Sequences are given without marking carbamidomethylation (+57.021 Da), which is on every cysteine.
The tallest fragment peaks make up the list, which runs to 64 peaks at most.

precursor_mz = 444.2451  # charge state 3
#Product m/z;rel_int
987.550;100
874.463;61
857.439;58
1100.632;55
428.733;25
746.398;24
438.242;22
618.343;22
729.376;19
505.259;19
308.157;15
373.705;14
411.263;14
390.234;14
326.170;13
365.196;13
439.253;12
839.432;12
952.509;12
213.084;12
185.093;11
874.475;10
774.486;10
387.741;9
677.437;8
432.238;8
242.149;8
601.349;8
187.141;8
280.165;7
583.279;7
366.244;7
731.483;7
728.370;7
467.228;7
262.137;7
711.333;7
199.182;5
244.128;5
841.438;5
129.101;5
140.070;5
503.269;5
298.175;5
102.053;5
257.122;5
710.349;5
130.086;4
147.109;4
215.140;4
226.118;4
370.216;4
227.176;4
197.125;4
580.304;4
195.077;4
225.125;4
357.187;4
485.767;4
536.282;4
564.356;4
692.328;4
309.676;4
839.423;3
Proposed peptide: ETLLQQLDKDK
Conf.: firm, 99%
Modified residues: none
Theoretical neutral mass: 1329.7140 Da
Explained intensity: 70%
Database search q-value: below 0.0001
Measured neutral mass: 1329.713 Da
Order taken from the database: D10-K11
What each peak is:
| m/z | ion |
|---|---|
| 102.053 | a1 |
| 129.101 | y1-H2O |
| 130.086 | y1-NH3 |
| 199.182 | internal LL-CO |
| 213.084 | b2-H2O |
| 215.140 | internal TL |
| 227.176 | internal LL |
| 242.149 | internal LQ |
| 244.128 | y2-H2O |
| 257.122 | internal QQ |
| 262.137 | y2 |
| 309.676 | y5++ |
| 326.170 | b3-H2O |
| 365.196 | y6-NH3++ |
| 373.705 | y6++ |
| 390.234 | y3 |
| 428.733 | y7-H2O++ |
| 438.242 | p-H2O+++ |
| 439.253 | b4-H2O |
| 485.767 | y8-NH3++ |
| 505.259 | y4 |
| 601.349 | y10++ |
| 618.343 | y5 |
| 729.376 | y6-NH3 |
| 746.398 | y6 |
| 857.439 | y7-NH3 |
| 874.463 | y7 |
| 987.550 | y8 |
| 1100.632 | y9 |

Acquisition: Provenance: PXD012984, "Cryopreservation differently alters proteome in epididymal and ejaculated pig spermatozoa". The biological material was derived from Sus scrofa domesticus. Recorded for this sample: material: spermatozoa. Enzymatic digestion was performed using trypsin. The experiment used TripleTOF 5600 as its mass spectrometer.